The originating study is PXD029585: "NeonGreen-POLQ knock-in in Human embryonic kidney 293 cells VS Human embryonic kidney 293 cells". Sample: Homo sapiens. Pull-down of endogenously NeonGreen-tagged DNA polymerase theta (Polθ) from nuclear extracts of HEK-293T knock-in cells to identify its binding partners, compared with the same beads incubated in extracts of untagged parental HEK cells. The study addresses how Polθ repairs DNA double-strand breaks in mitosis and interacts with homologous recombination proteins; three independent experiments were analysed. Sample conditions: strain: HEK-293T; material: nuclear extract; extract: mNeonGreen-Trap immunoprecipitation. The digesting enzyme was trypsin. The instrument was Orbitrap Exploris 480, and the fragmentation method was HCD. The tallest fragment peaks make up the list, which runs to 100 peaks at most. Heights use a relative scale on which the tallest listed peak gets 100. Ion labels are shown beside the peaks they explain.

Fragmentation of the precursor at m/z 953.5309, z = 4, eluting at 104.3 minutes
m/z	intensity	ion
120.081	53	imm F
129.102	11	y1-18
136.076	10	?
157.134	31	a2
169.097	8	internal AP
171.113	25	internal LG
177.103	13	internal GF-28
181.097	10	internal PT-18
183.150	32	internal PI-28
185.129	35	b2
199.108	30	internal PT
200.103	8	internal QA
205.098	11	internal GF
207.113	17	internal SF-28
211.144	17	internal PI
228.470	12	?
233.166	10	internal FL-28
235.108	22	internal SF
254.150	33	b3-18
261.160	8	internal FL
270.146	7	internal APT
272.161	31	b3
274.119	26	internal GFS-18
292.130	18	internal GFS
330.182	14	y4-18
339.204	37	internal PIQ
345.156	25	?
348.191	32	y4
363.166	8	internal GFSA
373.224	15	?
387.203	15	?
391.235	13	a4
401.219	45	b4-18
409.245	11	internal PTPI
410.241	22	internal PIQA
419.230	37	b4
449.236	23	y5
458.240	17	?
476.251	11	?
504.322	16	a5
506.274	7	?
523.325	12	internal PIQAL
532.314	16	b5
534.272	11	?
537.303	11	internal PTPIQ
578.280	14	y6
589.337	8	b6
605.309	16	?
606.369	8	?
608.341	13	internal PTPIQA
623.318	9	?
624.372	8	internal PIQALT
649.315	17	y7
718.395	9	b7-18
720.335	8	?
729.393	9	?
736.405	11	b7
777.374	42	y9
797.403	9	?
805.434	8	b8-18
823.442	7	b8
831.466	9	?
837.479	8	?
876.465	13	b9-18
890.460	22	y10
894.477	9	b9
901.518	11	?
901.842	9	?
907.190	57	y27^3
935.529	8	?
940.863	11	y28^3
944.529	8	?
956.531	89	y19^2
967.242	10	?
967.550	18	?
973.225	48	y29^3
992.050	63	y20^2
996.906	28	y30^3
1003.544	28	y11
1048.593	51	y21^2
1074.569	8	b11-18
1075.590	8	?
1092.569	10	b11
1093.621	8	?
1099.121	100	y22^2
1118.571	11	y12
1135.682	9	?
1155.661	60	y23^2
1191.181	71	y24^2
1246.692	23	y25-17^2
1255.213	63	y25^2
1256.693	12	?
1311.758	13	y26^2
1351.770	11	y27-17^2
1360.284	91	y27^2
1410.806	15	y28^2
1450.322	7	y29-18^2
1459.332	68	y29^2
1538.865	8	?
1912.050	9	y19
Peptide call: ALSFLGFSAPTPIQALTLAPAIRDKLDILGAAETGSGK
Estimated probability: 0.99
Next best: none
Modified residues: none
Mass error: +0.4 ppm
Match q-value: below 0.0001
Stretches of unproven order: A1-L2, P20-L26, G30-A31, G35-K38